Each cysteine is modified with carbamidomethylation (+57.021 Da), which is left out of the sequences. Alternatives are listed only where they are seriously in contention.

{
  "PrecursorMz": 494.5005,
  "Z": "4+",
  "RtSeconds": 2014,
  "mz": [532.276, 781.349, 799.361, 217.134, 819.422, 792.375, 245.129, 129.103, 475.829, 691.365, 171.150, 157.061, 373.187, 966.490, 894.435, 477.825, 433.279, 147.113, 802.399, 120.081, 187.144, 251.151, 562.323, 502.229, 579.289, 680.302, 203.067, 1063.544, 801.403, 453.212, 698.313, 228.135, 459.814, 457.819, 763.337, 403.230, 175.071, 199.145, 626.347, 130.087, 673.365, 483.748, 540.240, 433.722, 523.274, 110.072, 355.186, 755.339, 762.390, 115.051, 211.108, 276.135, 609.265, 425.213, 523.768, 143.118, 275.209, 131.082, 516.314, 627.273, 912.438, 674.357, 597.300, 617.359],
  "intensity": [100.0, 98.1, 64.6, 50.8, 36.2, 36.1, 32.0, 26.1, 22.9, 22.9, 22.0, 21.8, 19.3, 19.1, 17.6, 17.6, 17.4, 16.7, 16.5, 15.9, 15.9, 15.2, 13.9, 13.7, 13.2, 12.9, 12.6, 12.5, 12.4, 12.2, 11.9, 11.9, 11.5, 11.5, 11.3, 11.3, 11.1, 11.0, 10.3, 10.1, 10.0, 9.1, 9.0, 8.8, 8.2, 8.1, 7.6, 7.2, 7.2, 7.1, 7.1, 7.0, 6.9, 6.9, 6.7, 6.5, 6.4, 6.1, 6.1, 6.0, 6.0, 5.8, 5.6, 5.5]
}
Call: SDLHSSATIPFQEEGTKK (confident)
Modified residues: none
Molecular formula: C85H135N23O31
Share of listed intensity explained: 70%
Bond coverage: 14 of 17
Source protein: Connector enhancer of kinase suppressor of ras 3 (CNKSR3, Q6P9H4)
Position in protein: 509-526
Protein's organism: Homo sapiens
Order not shown by the fragments: S1-D2, L3-H4, G15-T16
Peak identities: 532.276 is y(9)²⁺, 781.349 is b(8)-H2O, 799.361 is b(8), 217.134 is int. PF-CO, 819.422 is y(7), 245.129 is int. PF, 129.103 is y(1)-H2O, 691.365 is y(6), 373.187 is int. PFQ, 966.490 is y(8), 894.435 is b(9)-H2O, 433.279 is y(4), 147.113 is y(1), 802.399 is y(7)-NH3, 120.081 is Imm-F, 251.151 is int. LH, 562.323 is y(5), 502.229 is int. PFQE, 680.302 is b(7)-H2O, 203.067 is b(2), 1063.544 is y(9), 453.212 is b(4), 698.313 is b(7), 175.071 is a(2), 130.087 is y(1)-NH3, 483.748 is y(8)²⁺, 540.240 is b(5), 523.274 is y(9)-H2O²⁺, 110.072 is Imm-H, 355.186 is y(9)³⁺, 276.135 is int. FQ, 609.265 is b(6)-H2O, 425.213 is a(4), 523.768 is y(9)-NH3²⁺, 275.209 is y(2), 627.273 is b(6), 912.438 is b(9)

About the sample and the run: Source organism: Homo sapiens. Fragment ions were generated by HCD.